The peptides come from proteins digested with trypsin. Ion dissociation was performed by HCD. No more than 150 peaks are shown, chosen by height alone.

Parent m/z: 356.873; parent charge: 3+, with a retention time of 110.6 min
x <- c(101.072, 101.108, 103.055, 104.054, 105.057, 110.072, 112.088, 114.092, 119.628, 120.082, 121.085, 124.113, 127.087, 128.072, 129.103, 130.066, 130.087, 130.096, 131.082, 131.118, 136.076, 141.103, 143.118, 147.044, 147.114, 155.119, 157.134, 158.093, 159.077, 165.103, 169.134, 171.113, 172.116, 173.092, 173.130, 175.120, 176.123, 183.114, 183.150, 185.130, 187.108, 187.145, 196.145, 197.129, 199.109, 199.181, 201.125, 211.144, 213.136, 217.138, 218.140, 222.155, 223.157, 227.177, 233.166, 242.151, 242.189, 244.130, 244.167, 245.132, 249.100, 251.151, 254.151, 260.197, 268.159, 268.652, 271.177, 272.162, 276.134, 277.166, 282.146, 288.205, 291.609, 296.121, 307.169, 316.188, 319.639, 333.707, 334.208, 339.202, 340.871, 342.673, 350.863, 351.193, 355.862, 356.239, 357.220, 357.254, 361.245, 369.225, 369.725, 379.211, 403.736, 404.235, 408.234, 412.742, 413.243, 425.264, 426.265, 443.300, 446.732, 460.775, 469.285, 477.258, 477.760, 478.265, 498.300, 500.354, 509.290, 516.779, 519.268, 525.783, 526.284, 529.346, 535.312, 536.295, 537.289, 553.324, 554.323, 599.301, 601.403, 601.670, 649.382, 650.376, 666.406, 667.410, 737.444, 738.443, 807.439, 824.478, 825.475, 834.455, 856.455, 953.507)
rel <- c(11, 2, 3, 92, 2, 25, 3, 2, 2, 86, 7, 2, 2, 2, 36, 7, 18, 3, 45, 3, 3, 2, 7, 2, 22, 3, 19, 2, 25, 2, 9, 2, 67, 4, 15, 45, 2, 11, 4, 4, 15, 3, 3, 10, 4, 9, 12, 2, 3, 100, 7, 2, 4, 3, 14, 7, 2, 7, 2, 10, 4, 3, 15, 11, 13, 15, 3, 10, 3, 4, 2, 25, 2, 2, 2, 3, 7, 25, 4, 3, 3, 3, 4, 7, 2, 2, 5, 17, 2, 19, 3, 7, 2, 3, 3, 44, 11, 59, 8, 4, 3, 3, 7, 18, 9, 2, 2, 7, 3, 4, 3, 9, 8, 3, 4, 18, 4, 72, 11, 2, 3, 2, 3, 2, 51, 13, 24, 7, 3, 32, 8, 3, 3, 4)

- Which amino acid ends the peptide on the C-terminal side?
  Arginine, symbol R.

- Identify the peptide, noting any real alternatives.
  * MLSALQHLR [0.99]

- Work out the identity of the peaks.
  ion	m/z
y1	175.12
y2	288.21
y3	425.26
y3 2+	213.14
y4	553.32
y4 2+	277.17
y5	666.41
y5 2+	333.71
y6	737.44
y6 2+	369.23
y7	824.48
y7 2+	412.74
y8 2+	469.29
b2	245.13
y1-NH3	158.09
y2-NH3	271.18
y3-NH3	408.23
y4-H2O	535.31
y4-NH3	536.30
y4-NH3 2+	268.65
y5-NH3	649.38
y7-H2O 2+	403.74
y8-NH3 2+	460.78
a2	217.14
prec-NH3 3+	351.19
int SA-CO	131.08
int AL-CO	157.13
int SA	159.08
int LS-CO	173.13
int LS-H2O	183.11
int AL	185.13
int LS	201.13
int HL-CO	223.16
int LQ	242.15
int HL	251.15
int LSA-H2O	254.15
int LSA	272.16
int LQH	379.21
Q immonium	101.07
M immonium	104.05
H immonium	110.07
R-NH3 immonium	112.09
M immonium 13C	105.06
y1 13C	176.12
a2 13C	218.14
y5 2+ 13C	334.21
y6 2+ 13C	369.73
y7 2+ 13C	413.24
y3 13C	426.27
y4 13C	554.32
y5 13C	667.41
y6 13C	738.44
y7 13C	825.48